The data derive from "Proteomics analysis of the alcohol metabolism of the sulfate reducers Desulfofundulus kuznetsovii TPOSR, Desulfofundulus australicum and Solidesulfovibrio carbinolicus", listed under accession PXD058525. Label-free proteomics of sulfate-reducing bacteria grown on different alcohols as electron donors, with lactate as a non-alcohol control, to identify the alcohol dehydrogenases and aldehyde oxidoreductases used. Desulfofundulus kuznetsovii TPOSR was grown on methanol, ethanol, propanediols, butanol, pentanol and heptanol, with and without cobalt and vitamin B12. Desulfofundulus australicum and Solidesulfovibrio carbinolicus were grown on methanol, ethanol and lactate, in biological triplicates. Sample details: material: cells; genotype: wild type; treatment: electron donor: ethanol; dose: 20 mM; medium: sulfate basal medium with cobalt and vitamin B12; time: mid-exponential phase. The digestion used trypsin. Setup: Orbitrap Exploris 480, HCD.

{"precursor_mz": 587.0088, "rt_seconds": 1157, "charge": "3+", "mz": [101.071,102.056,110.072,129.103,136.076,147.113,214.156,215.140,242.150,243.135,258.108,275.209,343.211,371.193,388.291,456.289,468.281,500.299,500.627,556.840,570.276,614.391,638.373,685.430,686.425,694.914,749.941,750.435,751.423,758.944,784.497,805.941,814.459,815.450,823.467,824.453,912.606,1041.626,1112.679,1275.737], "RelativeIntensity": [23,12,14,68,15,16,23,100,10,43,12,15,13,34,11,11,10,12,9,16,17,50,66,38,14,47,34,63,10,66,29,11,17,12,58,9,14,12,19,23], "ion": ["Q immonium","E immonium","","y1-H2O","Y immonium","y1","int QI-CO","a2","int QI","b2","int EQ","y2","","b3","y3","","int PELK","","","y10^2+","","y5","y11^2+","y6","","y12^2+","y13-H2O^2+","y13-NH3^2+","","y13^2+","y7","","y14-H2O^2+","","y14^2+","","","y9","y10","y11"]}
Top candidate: LEQIYAEKVAPELKK
Match confidence: 99%
Mods: none
Calculated monoisotopic mass: 1757.9927 Da
Mass error: +6.7 ppm
Share of listed intensity explained: 86%
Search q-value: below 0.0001